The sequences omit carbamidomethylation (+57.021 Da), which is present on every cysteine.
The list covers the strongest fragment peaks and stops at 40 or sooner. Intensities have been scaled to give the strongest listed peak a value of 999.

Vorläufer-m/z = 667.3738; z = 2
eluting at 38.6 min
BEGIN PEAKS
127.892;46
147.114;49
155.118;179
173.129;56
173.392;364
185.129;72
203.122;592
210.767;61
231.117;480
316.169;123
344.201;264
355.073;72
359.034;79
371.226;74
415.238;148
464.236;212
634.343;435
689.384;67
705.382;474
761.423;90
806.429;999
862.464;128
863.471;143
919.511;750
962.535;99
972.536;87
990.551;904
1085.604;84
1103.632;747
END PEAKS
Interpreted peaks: 147.114: y1 | 185.129: internal LA | 203.122: a2 | 231.117: b2 | 316.169: internal MLA | 344.201: b3 | 415.238: b4 | 464.236: y4 | 634.343: y6 | 705.382: y7 | 806.429: y8 | 919.511: y9 | 972.536: y10-H2O | 990.551: y10 | 1103.632: y11
Peptide call: VMLALTAGISETK, confident
Modified residues: none; Formula: C58H104N14O19S; Error: +0.6 ppm; From protein: Carbon monoxide dehydrogenase large chain (cutL1, A0A0D8FW69)

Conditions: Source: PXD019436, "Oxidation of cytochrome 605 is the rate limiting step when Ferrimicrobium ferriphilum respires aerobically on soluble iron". The biological material was derived from Ferrimicrobium acidiphilum DSM 19497. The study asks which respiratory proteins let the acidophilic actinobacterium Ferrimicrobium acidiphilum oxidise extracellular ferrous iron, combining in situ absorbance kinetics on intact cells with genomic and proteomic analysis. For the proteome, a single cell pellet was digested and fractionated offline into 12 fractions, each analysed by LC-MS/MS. Sample details: run type: fraction series; strain: DSM 19497; material: cells; fraction: basic reverse phase fraction 02. Proteins were cut into peptides with trypsin. Spectra were recorded on Orbitrap Fusion using HCD fragmentation.